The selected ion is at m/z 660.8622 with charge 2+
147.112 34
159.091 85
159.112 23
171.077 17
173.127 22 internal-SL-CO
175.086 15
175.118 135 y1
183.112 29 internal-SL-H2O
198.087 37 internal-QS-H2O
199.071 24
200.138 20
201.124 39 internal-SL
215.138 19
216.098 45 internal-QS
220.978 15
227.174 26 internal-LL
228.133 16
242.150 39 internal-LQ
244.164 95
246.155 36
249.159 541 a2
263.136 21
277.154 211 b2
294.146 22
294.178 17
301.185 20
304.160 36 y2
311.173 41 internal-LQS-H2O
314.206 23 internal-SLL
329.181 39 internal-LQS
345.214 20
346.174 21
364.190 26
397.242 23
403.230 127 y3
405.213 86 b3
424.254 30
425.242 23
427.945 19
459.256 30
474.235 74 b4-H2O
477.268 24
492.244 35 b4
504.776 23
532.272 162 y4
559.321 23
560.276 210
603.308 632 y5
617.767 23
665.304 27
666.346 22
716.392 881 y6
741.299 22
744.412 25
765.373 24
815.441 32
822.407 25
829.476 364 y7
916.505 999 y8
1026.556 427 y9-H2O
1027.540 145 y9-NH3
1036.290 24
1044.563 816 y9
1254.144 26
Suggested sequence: YLQSLLAEVER, almost certain, 99%
Precursor error: +1.0 ppm
Matched intensity: 83%
Cleavages seen: 9 of 10
Organism: Homo sapiens
Measured neutral mass: 1319.710 Da
Residues whose order the peaks leave open: Y1-L2

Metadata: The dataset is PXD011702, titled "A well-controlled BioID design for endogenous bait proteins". Species: Homo sapiens. The sample: strain: HCT116; material: cells; treatment: doxorubicin and biotin; dose: doxorubicin 1 µM; biotin 50 µM; time: 24 h; medium: McCoy's 5A with dialyzed FBS; extract: streptavidin enrichment of biotinylated proteins. Protease for the digest: trypsin. Instrument used: Q Exactive. Note that fragments of known charge are reported as if singly charged.